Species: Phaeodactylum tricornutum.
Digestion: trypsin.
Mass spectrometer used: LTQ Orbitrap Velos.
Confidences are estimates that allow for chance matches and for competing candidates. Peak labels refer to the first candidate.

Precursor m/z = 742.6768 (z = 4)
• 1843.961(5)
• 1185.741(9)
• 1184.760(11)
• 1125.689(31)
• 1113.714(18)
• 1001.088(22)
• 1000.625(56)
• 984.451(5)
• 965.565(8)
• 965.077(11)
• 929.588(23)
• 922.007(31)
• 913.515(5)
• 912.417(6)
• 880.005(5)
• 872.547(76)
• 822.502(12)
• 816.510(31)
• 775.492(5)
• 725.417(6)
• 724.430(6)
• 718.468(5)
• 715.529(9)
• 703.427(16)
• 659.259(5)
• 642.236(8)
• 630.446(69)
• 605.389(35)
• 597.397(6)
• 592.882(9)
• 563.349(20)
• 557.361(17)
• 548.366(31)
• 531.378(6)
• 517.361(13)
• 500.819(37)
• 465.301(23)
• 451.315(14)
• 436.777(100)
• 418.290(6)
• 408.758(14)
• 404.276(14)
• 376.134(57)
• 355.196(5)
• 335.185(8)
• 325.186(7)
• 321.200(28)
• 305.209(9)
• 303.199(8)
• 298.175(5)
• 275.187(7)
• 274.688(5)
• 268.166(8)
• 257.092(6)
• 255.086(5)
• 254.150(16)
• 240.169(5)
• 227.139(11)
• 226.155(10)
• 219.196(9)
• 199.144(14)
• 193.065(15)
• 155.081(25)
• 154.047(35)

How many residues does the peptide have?
Its length is 25 residues.

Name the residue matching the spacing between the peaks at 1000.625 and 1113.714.
Observed 113.089, residue mass 113.084, matched to leucine or isoleucine (L/I).

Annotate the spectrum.
155.081 is int(PG) | 254.150 is int(VPG) | 268.166 is int(PGI) | 274.688 is y2²⁺ | 303.199 is y3²⁺ | 305.209 is tag ion | 325.186 is int(PGIG) | 418.290 is b1 | 436.777 is y6²⁺ | 451.315 is y1 | 531.378 is b2 | 548.366 is y2 | 563.349 is y9²⁺ | 605.389 is y3 | 703.427 is b4 | 718.468 is y4 | 775.492 is y5 | 816.510 is b5 | 872.547 is y6 | 929.588 is b6 | 1000.625 is b7 | 1113.714 is b8 | 1125.689 is y9 | 1184.760 is b9

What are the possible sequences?
1. [+304.2054]-LLGDILALAGDSADNVPGVPGIGPK[+304.2054] (0.99)

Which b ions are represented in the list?
b1, b2, b4, b5, b6, b7, b8 and b9.